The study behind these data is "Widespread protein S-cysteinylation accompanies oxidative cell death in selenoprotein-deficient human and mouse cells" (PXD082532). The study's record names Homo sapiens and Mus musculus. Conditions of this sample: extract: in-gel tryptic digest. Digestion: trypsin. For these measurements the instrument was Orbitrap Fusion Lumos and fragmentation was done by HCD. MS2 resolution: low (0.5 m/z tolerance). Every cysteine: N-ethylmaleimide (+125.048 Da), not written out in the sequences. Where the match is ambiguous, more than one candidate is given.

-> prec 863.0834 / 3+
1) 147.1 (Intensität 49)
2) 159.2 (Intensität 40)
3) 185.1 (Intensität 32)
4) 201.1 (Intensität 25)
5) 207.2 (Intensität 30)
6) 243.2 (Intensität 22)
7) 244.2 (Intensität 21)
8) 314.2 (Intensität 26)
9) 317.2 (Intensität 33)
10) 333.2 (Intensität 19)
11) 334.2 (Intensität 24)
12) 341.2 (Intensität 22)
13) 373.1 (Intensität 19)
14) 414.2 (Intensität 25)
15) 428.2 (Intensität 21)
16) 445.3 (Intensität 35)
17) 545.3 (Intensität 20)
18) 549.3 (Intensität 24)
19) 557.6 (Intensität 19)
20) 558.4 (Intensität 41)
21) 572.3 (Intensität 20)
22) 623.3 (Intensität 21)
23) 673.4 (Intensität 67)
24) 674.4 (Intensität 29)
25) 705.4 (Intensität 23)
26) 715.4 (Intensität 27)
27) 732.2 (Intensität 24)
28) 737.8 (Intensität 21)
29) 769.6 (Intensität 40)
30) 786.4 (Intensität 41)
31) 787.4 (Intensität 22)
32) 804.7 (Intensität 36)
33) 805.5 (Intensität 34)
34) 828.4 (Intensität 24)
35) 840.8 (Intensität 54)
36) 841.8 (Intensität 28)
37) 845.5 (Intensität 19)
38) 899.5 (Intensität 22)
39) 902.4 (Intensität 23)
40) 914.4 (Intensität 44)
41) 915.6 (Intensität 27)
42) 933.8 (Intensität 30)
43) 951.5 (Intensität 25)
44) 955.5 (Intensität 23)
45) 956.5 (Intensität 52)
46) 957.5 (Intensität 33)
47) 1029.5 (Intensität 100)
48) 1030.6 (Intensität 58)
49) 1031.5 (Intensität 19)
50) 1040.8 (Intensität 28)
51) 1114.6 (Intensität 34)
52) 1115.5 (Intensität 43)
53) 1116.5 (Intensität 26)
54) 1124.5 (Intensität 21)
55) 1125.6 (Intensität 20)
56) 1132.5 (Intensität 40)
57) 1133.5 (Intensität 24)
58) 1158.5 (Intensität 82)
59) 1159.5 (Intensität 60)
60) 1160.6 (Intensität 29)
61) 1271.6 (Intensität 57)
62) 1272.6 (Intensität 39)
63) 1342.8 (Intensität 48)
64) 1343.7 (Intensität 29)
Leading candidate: WNTDNTLGTEIAIEDQICQGLK, 99%
Modifications: only the fixed ones
Molecular formula: C111H175N29O40S
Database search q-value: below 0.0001
Precursor neutral mass: 2586.228 Da
Order not shown by the fragments: W1-T6, T9-E10, G20-L21
Annotated peaks: 147.1 -> y1, 159.2 -> Imm-W, 243.2 -> y2-NH3, 317.2 -> y3, 428.2 -> y4-NH3, 445.3 -> y4, 623.3 -> b11 2+, 673.4 -> y5, 674.4 -> y5 isotope, 715.4 -> b13 2+, 732.2 -> b6, 786.4 -> y6, 787.4 -> y6 isotope, 828.4 -> b7-NH3 or b15-H2O 2+, 845.5 -> b7, 902.4 -> b8, 914.4 -> y7, 915.6 -> y7 isotope, 1029.5 -> y8, 1030.6 -> y8 isotope, 1132.5 -> b10, 1133.5 -> b10 isotope, 1158.5 -> y9, 1159.5 -> y9 isotope, 1271.6 -> y10, 1272.6 -> y10 isotope, 1342.8 -> y11, 1343.7 -> y11 isotope